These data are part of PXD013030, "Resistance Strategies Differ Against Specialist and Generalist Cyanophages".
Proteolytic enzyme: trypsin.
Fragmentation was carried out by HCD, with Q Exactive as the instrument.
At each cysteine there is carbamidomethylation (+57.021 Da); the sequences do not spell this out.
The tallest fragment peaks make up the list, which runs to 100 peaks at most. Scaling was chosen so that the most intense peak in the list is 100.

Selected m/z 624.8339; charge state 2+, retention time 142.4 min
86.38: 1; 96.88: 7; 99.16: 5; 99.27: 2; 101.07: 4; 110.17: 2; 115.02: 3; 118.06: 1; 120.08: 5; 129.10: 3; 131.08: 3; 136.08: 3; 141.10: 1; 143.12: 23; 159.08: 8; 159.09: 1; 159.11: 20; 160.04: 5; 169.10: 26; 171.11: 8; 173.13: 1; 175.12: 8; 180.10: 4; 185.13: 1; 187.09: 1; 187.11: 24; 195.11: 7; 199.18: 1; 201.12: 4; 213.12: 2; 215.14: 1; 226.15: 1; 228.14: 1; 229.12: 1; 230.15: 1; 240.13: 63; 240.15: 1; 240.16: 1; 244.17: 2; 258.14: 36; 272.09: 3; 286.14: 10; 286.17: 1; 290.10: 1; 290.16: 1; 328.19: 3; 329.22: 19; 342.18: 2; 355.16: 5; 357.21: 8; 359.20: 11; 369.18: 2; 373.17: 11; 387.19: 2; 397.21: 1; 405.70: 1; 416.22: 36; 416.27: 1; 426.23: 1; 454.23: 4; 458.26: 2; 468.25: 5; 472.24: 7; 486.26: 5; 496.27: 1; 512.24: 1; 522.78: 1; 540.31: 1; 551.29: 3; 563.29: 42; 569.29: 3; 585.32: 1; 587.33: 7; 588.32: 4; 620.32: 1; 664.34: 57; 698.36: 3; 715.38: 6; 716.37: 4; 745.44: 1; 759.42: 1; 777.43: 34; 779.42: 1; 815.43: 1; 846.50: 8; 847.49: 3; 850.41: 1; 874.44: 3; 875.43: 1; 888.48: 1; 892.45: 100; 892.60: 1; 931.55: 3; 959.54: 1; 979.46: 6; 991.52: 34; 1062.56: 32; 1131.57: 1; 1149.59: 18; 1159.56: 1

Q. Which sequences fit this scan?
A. VSAVDLTFGPSR
Conf.: 99%
Other possibilities: none close

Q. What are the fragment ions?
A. 892.45: y8; 240.13: b3-H2O; 664.34: y6; 563.29: y5; 416.22: y4; 258.14: b3; 777.43: y7; 991.52: y9; 1062.56: y10; 169.10: b2-H2O; 187.11: b2; 143.12: internal AV-CO; 159.11: a2; 329.22: a4; 1149.59: y11; 373.17: internal SAVD; 359.20: y3; 286.14: internal AVD; 171.11: internal AV; 175.12: y1; 159.08: internal SA; 357.21: b4; 472.24: b5; 120.08: immonium F; 454.23: b5-H2O; 201.12: internal DL-CO; 328.19: internal VDL; 874.44: y8-H2O; 131.08: internal SA-CO; 342.18: y3-NH3; 759.42: y7-H2O; 496.27: y9(2+); 815.43: b8-H2O; 229.12: internal DL; 215.14: internal LT; 875.43: y8-NH3; 230.15: a3

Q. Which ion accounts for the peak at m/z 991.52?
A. m/z 991.52, ion y9, the last 9 residues (VDLTFGPSR), charge 1+.

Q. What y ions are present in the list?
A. y1, y3, y4, y5, y6, y7, y8, y9, y10 and y11.

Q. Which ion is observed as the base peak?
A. m/z 892.45 is labelled y8, which refers to the last 8 residues (DLTFGPSR), charge 1+.

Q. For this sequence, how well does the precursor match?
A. The calculated value is m/z 624.8328, and the resulting error is +1.8 ppm.